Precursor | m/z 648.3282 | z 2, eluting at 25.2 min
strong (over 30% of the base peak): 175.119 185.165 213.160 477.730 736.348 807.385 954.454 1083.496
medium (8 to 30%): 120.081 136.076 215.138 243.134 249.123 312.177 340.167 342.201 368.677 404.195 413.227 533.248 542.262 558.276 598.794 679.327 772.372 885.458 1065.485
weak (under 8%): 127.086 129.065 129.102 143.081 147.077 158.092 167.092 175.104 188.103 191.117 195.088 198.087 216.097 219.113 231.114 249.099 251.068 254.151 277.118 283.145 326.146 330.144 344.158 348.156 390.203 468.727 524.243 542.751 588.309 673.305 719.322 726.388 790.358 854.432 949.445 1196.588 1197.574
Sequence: VLEFAGHETHR 99%
Chemical formula: C57H86N18O17 | Monoisotopic mass: 1294.6418 Da | Precursor error: +0.0 ppm | Bonds covered: 9 of 10 | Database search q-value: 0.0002 | From protein: arginine--tRNA ligase (PTSG_11176, F2USN0) | Neutral mass: 1294.642 Da
Ions assigned: immonium F (120.081), internal-AG (129.065), y1-NH3 (158.092), internal-GH-CO (167.092), y1 (175.119), a2 (185.165), internal-FA-CO (191.117), internal-GH (195.088), b2 (213.160), internal-LE-CO (215.138), internal-FA (219.113), internal-LE (243.134), internal-EF-CO (249.123), internal-EF (277.118), y2 (312.177), internal-EFA-H2O (330.144), y5^2+ (340.167), b3 (342.201), internal-EFA (348.156), y6^2+ (368.677), internal-LEF (390.203), y7^2+ (404.195), y3 (413.227), y8-H2O^2+ (468.727), y8^2+ (477.730), y9-H2O^2+ (533.248), y10^2+ (598.794), y5 (679.327), y6-NH3 (719.322), y6 (736.348), y7-NH3 (790.358), y7 (807.385), y8 (954.454), y9-H2O (1065.485), y9 (1083.496), y10 (1196.588)

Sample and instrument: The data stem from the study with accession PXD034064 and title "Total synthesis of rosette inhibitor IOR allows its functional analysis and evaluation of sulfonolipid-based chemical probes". The peptides come from proteins digested with trypsin.